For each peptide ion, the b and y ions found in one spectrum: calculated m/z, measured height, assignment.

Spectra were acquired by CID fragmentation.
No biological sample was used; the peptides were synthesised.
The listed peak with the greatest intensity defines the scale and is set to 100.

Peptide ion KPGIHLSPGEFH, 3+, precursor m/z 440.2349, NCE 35
156.077 12 y1
226.155 3 b2
267.163 7 b5²⁺
293.635 50 y5²⁺
303.145 21 y2
323.705 12 b6²⁺
337.151 10 y6²⁺
367.221 67 b7²⁺
393.693 6 y7²⁺
396.261 4 b4
415.748 5 b8²⁺
432.188 26 y3
462.222 4 y8²⁺
489.209 9 y4
508.780 16 b10²⁺
518.764 5 y9²⁺
533.319 20 b5
547.275 4 y10²⁺
582.314 17 b11²⁺
586.262 79 y5
595.801 100 y11²⁺
646.404 4 b6
673.294 19 y6
733.436 10 b7
786.378 3 y7

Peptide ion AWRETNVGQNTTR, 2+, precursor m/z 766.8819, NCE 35
258.124 8 b2
276.167 3 y2
338.672 2 y6²⁺
377.214 3 y3
414.225 14 b3
491.257 6 y4
495.752 5 y9²⁺
521.757 1 b9²⁺
543.267 8 b4
619.316 4 y5
638.324 15 y11²⁺
644.315 3 b5
676.337 53 y6
679.826 3 b12²⁺
731.363 8 y12²⁺
758.358 100 b6
775.406 13 y7
857.426 20 b7
889.449 21 y8
914.448 10 b8
990.496 33 y9
1042.506 15 b9
1119.539 32 y10
1156.549 11 b10
1257.597 5 b11
1358.645 13 b12

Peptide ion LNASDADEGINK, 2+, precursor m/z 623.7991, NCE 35
228.134 31 b2
261.156 22 y2
299.171 19 b3
338.169 6 y6²⁺
373.688 6 y7²⁺
374.240 6 y3
386.203 12 b4
431.261 25 y4
474.717 9 y9²⁺
501.230 28 b5
510.236 22 y10²⁺
560.304 62 y5
567.257 44 y11²⁺
572.267 38 b6
675.331 34 y6
687.294 34 b7
746.368 47 y7
816.337 25 b8
861.395 66 y8
873.358 9 b9
948.427 72 y9
986.443 19 b10
1019.464 100 y10
1100.485 12 b11
1133.507 9 y11

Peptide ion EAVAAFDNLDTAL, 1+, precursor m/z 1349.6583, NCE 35
589.298 3 b6
704.325 4 b7
761.368 4 y7
818.368 6 b8
908.436 7 y8
931.452 18 b9
979.473 5 y9
1046.479 19 b10
1050.510 8 y10
1147.527 32 b11
1149.579 5 y11
1218.564 100 b12
1220.616 2 y12

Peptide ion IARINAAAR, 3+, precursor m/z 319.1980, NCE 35
159.100 2 y3²⁺
171.118 1 b3²⁺
175.119 9 y1
185.128 3 b2
194.619 3 y4²⁺
227.660 2 b4²⁺
246.156 12 y2
284.682 5 b5²⁺
308.182 9 y6²⁺
341.230 4 b3
386.233 34 y7²⁺
388.230 14 y4
421.751 100 y8²⁺
454.314 2 b4
568.357 2 b5